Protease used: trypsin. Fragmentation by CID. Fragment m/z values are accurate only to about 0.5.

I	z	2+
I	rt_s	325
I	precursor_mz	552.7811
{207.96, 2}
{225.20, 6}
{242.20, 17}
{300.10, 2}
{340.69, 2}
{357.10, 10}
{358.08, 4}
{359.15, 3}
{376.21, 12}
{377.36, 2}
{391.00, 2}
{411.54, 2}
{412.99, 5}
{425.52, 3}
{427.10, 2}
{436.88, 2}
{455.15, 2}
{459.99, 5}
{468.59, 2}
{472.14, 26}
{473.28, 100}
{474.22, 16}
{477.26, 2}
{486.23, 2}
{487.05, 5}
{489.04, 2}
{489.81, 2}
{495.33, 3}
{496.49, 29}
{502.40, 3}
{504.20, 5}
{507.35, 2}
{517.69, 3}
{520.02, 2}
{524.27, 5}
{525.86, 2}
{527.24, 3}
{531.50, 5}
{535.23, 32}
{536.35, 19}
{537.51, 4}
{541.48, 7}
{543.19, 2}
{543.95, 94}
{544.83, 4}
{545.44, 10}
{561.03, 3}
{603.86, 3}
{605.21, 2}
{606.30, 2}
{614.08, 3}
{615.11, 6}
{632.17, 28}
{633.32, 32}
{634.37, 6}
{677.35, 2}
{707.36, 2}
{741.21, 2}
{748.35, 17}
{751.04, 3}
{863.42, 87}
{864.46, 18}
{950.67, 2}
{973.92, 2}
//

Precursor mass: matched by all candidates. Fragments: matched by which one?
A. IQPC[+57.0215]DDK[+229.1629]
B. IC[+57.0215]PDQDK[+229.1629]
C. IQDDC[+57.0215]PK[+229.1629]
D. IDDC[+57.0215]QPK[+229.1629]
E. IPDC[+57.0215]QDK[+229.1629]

The answer is C. Looking at matched b and y ions, we get 6 for A, 4 for B, 10 for C, 5 for D and 4 for E.

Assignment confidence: 99%
Peak identities:
| m/z | ion |
|---|---|
| 473.28 | y2 |
| 543.95 | precursor-H2O²⁺ |
| 863.42 | y5 |
| 633.32 | y3 |
| 496.49 | y6²⁺ |
| 632.17 | b5 |
| 472.14 | b4 |
| 864.46 | y5 M+1 |
| 748.35 | y4 |
| 242.20 | b2 |
| 474.22 | y2 M+1 |
| 376.21 | y1 |
| 357.10 | b3 |
| 634.37 | y3 M+1 |
| 225.20 | b2-NH3 |
| 615.11 | b5-NH3 |
| 377.36 | y1 M+1 |